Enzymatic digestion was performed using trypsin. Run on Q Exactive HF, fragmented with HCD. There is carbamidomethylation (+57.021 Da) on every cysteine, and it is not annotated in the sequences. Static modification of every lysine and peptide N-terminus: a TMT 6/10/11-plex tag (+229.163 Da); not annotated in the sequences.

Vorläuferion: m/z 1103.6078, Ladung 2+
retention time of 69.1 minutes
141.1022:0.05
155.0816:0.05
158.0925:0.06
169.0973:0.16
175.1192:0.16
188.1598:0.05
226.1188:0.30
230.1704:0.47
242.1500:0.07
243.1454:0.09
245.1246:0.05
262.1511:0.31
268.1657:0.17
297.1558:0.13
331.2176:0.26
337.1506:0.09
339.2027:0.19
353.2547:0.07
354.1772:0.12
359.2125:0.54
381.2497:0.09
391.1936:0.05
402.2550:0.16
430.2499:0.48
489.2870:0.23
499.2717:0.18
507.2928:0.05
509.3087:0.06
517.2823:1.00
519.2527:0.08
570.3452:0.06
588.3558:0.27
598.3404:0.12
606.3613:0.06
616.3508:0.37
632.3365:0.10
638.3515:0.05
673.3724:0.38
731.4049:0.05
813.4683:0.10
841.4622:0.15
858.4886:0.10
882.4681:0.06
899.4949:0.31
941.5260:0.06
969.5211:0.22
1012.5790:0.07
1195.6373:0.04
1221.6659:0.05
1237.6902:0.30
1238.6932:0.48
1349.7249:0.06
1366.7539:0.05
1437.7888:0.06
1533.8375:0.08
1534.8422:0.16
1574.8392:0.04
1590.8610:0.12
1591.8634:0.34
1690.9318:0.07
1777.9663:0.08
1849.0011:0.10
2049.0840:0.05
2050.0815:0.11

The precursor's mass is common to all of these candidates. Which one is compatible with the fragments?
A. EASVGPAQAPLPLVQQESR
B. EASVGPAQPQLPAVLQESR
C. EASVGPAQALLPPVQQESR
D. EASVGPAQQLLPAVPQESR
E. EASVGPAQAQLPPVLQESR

The answer is B, EASVGPAQPQLPAVLQESR. The counts of b and y ions that match are 14 for A, 18 for B, 14 for C, 14 for D and 16 for E.

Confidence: almost certain
Identified fragments: 175.1192 y1, 262.1511 y2, 391.1936 y3, 519.2527 y4, 632.3365 y5, 731.4049 y6, 899.4949 y8, 1012.5790 y9, 1237.6902 y11, 1533.8375 y14, 1590.8610 y15, 359.2125 b1, 430.2499 b2, 517.2823 b3, 616.3508 b4, 673.3724 b5, 841.4622 b7, 969.5211 b8, 158.0925 y1-NH3, 245.1246 y2-NH3, 882.4681 y8-NH3, 499.2717 b3-H2O, 598.3404 b4-H2O, 331.2176 a1, 402.2550 a2, 489.2870 a3, 588.3558 a4, 813.4683 a7, 941.5260 a8, 141.1022 int. PA-CO, 155.0816 int. GP, 169.0973 int. PA, 226.1188 int. QP, 242.1500 int. QL, 268.1657 int. PAV, 297.1558 int. PAQ, 339.2027 int. PQL, 354.1772 int. QPQ, 381.2497 int. LPAV, 507.2928 int. PQLPA, 509.3087 int. PAVLQ, 606.3613 int. PQLPAV, 638.3515 int. PAVLQE, 230.1704 whole tag